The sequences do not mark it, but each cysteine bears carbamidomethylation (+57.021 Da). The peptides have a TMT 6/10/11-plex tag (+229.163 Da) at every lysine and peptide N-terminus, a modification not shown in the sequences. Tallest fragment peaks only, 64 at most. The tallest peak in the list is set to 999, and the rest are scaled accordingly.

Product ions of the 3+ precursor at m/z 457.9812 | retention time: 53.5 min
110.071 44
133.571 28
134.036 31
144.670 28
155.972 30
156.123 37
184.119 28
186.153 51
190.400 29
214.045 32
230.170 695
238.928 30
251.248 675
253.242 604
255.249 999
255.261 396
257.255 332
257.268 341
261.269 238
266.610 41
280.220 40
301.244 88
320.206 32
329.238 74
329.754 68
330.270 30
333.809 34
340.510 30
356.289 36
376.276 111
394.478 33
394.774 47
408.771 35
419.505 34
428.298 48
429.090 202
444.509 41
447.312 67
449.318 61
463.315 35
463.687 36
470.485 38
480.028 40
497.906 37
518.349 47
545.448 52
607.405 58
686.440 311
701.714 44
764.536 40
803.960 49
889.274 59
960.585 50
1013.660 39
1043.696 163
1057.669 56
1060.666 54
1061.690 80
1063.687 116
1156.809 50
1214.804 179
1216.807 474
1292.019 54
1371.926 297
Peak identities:
y1	376.276
y2	447.312
y3	518.349
y5	686.440
y6	1043.696
b1	329.238
b5++	463.315
a1	301.244
p	1371.926
whole tag	230.170
Candidates, best first:
  VKPAAAK | 90%
Formula: C55[13C]12H117N12[15N]3O14 | Precursor mass error: -0.0 ppm | Bond coverage: 5 of 6 | Protein match: Nucleolar and coiled-body phosphoprotein 1 (A0A3Q2DQP5) | Location: 871-877

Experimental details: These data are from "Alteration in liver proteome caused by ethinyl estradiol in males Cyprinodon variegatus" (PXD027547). The sample under study is from Cyprinodon variegatus. Recorded for this sample: run type: fraction series; material: liver; sex: male; TMT mix: 5 ethinyl estradiol 100 ng/L pools and 5 solvent control (DMSO) pools; time: 7 days exposure. enzyme=trypsin. Instrument | LTQ Orbitrap Elite.